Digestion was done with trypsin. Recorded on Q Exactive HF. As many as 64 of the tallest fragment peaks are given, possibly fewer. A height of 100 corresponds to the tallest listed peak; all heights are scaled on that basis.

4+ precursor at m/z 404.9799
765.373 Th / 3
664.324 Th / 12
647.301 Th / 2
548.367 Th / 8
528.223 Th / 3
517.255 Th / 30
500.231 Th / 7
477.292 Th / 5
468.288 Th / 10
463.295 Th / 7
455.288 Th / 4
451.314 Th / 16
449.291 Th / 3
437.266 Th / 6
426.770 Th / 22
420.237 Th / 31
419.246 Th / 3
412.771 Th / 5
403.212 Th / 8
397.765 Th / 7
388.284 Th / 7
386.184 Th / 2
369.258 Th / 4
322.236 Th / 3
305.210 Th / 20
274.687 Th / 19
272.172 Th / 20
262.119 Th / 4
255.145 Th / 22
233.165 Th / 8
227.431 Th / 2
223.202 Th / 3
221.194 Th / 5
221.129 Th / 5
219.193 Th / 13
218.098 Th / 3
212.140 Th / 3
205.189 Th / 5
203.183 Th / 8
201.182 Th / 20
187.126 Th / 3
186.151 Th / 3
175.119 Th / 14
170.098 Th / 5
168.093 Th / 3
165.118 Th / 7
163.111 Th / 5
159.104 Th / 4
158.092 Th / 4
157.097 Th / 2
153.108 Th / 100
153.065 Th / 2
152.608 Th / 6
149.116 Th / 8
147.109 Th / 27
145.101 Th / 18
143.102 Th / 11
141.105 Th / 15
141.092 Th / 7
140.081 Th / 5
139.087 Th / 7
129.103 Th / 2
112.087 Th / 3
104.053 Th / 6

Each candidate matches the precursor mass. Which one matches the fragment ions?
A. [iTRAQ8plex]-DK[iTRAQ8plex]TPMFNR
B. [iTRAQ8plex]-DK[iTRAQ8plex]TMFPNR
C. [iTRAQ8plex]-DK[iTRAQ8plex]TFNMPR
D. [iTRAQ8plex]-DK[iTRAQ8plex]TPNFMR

C.

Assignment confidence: 99%
Peak labels: imm. M = 104.053; imm. R-NH3 = 112.087; y1-NH3 = 158.092; y1 = 175.119; y2-NH3 = 255.145; y2 = 272.172; y3-NH3 = 386.184; y3 = 403.212; b1 = 420.237; b2^2 = 426.770; b3-H2O^2 = 468.288; y4-NH3 = 500.231; y4 = 517.255; y5-NH3 = 647.301; y5 = 664.324; y6 = 765.373